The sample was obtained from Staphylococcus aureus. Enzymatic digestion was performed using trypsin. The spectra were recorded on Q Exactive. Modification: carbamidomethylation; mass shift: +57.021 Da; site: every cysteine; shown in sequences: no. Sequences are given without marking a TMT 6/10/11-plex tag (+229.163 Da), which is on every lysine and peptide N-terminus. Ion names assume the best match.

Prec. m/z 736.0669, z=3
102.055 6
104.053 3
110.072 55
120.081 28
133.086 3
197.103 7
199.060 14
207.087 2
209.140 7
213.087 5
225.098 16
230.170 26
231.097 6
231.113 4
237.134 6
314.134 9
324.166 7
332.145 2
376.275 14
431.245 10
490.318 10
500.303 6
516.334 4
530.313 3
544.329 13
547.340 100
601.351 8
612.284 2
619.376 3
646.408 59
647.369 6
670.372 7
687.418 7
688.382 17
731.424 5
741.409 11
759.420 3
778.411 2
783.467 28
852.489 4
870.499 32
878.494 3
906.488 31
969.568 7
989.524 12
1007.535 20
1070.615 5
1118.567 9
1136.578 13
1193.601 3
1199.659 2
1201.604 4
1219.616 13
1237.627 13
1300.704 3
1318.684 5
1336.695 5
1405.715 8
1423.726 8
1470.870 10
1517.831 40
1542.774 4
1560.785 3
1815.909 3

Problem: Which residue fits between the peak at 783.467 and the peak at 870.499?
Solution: Observed 87.032, residue mass 87.032, matched to serine (S).

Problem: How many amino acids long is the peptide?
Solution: 17 amino acid residues.

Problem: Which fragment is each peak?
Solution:
* 547.340 = y3
* 646.408 = y4
* 110.072 = Imm-H
* 870.499 = y6
* 906.488 = b7
* 120.081 = Imm-F
* 783.467 = y5
* 230.170 = cleaved tag
* 1007.535 = b8
* 688.382 = b5
* 225.098 = internal SH
* 376.275 = y1
* 1136.578 = b9
* 1237.627 = b10
* 1219.616 = b10-H2O
* 544.329 = b3
* 989.524 = b8-H2O
* 741.409 = b6-H2O
* 490.318 = y2
* 431.245 = b2
* 1118.567 = b9-H2O
* 314.134 = internal TET-H2O
* 1405.715 = b12-H2O
* 1423.726 = b12
* 601.351 = b4
* 670.372 = b5-H2O
* 324.166 = internal VSH
* 969.568 = y7
* 197.103 = internal SH-CO
* 209.140 = internal HV-CO
* 237.134 = internal HV
* 102.055 = Imm-E
* 231.097 = internal TE
* 1318.684 = b11-H2O
* 1070.615 = y8
* 213.087 = internal TE-H2O
* 1336.695 = b11
* 731.424 = a6
* 1542.774 = b13-H2O
* 852.489 = y6-H2O
* 516.334 = a3
* 878.494 = a7
* 759.420 = b6
* 1560.785 = b13
* 530.313 = y3-NH3
* 1300.704 = y10
* 332.145 = internal TET
* 1199.659 = y9
* 207.087 = internal SH-H2O

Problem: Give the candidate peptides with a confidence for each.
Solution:
1) NSIGSAFTETVSHVGNK, confident

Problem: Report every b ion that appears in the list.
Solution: b2, b3, b4, b5, b6, b7, b8, b9, b10, b11, b12 and b13.

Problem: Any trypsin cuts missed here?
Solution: Zero missed sites.

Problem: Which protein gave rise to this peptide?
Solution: Serine-aspartate repeat-containing protein D (CNH36_03105, A0AAU8WVK8), residues 402 to 418 (other genes whose proteins hold it: 8).